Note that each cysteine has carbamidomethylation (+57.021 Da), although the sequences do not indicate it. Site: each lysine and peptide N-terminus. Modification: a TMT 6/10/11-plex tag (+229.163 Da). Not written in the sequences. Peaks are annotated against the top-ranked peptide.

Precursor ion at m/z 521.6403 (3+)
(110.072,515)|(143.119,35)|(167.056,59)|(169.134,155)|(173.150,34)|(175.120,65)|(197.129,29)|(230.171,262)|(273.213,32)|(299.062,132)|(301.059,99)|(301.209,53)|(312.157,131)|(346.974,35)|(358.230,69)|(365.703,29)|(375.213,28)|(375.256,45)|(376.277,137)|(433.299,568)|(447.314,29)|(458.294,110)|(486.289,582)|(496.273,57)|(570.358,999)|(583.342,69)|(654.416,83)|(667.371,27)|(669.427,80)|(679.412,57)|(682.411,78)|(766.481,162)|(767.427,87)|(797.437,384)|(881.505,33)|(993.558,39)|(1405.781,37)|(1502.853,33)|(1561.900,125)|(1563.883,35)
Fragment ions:
m/z 110.072: H immonium
m/z 169.134: internal PV-CO
m/z 197.129: internal PV
m/z 230.171: whole tag
m/z 273.213: a1
m/z 301.209: b1
m/z 312.157: internal PVD
m/z 358.230: b2
m/z 376.277: y1
m/z 433.299: y2
m/z 458.294: a3
m/z 486.289: b3
m/z 570.358: y3
m/z 583.342: b4
m/z 654.416: a5
m/z 669.427: y4
m/z 682.411: b5
m/z 766.481: y5
m/z 797.437: b6
m/z 881.505: y6
m/z 993.558: b8
Putative peptide: AGQPVDPVHGK
Assignment confidence: 99%
Next best: none close
Modifications: only the fixed ones
Calculated mass: 1561.8982 Da
Precursor error: +0.5 ppm
Source protein: Predicted membrane protein (H16_A1010, Q0KCW9)
Residues: 209-219

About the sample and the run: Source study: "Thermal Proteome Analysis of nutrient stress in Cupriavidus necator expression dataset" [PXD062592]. Source species: Cupriavidus necator H16. Experimental condition: strain: H16; material: cells. Digestion: trypsin. The experiment used Q Exactive as its mass spectrometer. Multiply charged fragments may be listed at their singly charged m/z, since the data were charge-deconvoluted.